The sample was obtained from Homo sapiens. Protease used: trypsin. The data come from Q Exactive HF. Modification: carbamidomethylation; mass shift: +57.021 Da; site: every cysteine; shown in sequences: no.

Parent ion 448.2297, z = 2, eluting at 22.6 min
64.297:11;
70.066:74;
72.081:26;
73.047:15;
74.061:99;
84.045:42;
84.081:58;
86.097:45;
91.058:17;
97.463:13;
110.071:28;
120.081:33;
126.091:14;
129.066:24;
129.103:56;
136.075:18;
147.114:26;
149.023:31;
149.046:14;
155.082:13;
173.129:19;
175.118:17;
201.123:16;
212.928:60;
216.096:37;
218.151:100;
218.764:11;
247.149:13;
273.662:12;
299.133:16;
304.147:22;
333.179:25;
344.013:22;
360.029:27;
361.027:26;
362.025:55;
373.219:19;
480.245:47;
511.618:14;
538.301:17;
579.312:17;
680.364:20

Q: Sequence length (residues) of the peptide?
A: Number of residues: 8.

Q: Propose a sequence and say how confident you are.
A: TNTVFDAK (confident, 99%)

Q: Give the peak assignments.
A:
- imm(V), 72.081
- a1, 74.061
- imm(K-NH3), 84.081
- imm(F), 120.081
- y1-H2O, 129.103
- y1, 147.114
- y2-NH3, 201.123
- b2, 216.096
- y2, 218.151
- b3-H2O, 299.133
- y3, 333.179
- y4, 480.245
- y5, 579.312
- y6, 680.364

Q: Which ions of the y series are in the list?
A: y1, y2, y3, y4, y5 and y6.